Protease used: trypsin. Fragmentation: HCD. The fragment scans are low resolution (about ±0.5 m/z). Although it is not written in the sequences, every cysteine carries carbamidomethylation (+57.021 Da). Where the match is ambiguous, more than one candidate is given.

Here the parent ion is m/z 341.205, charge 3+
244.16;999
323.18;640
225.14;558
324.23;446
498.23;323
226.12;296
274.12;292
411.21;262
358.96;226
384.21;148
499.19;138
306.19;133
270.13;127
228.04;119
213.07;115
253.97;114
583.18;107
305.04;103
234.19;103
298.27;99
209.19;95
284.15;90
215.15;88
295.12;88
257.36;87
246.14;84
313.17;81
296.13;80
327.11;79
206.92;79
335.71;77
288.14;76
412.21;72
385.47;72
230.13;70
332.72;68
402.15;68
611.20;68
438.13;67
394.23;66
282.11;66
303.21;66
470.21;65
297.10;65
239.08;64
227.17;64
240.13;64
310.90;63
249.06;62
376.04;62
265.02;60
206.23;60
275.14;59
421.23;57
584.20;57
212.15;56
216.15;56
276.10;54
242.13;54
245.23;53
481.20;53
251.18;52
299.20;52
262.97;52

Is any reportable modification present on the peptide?
Modifications to report: none.

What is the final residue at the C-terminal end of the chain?
Arginine, R.

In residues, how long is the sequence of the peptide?
It contains 9 residues.

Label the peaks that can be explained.
y2 +VR 274.12 | y3 +H 411.21 | b2 +RI 270.13 | b3 +G 327.11 | b4 +G 384.21 | b5 +N 498.23 | b6^2 +L 306.19 | a2 242.13 | y3 M+1 412.21 | b5 M+1 499.19

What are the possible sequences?
RIGGNLHVR
How sure: near certain